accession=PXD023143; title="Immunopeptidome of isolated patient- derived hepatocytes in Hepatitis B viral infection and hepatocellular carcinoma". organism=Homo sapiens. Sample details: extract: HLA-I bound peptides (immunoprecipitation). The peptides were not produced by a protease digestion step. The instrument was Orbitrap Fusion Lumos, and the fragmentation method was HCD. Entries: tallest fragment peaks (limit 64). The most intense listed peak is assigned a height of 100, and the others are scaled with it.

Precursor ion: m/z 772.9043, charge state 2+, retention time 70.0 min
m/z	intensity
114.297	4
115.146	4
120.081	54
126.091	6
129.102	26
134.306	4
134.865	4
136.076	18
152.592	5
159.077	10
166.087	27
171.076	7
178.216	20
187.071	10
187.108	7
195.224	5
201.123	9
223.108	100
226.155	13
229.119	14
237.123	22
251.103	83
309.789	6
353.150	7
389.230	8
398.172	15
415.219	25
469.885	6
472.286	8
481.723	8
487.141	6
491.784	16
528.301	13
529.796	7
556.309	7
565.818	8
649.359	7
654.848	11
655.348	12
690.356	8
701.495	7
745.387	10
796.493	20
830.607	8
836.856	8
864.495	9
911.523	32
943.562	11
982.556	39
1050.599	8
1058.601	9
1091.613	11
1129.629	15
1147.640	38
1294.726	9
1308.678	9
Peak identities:
m/z 166.087: y1
m/z 237.123: y2
m/z 1050.599: y9
m/z 1147.640: y10
m/z 251.103: b2
m/z 398.172: b3
m/z 864.495: b7
m/z 1308.678: b11
m/z 654.848: b11++
m/z 1129.629: y10-H2O
m/z 223.108: a2
m/z 159.077: internal DA-CO
m/z 187.071: internal DA
m/z 201.123: internal IS
m/z 226.155: internal PK
m/z 229.119: internal LD
m/z 120.081: imm. F
m/z 136.076: imm. Y
m/z 655.348: b11++ 13C
Leading candidate: SYFPKKISELDAF (confidence 99%)
Modified residues: none | Formula: C74H109N15O21 | Calculated monoisotopic mass: 1543.7922 Da | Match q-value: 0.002 | From protein: Proteasome activator complex subunit 1 (PSME1, Q06323) | Location: 31-43 | Protein's organism: Homo sapiens